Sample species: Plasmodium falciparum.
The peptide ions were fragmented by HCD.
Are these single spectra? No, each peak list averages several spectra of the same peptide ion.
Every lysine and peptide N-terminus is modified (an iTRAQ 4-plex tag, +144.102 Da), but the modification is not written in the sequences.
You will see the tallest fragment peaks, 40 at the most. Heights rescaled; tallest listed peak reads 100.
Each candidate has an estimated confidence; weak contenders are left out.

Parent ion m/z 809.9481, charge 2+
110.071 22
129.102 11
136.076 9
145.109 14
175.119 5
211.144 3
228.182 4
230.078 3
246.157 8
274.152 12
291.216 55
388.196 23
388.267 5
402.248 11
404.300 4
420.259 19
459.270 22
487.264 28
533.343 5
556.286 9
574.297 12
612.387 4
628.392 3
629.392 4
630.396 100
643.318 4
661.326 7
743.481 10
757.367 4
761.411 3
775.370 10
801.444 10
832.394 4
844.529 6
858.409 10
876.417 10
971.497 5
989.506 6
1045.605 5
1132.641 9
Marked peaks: y1 (291.216); y2 (420.259); y3 (533.343); y4 (630.396); y5 (743.481); y6 (844.529); y8 (1045.605); y9 (1132.641); b1 (274.152); b2 (388.196); b3 (487.264); b4 (574.297); b5 (661.326); b6 (775.370); b7 (876.417); b8 (989.506); y2-H2O (402.248); y4-H2O (612.387); b4-H2O (556.286); b5-H2O (643.318); b6-H2O (757.367); b7-H2O (858.409); b8-H2O (971.497); a1 (246.157); a3 (459.270); p-NH3^2+ (801.444); LP internal (211.144); tag ion (145.109)
Leading candidate: ENVSSNTLPLEK (99%)
Modified residues: only the fixed ones
Formula: C64[13C]6H119N17[15N]2O24
Share of listed intensity explained: 84%
Order taken from the database: none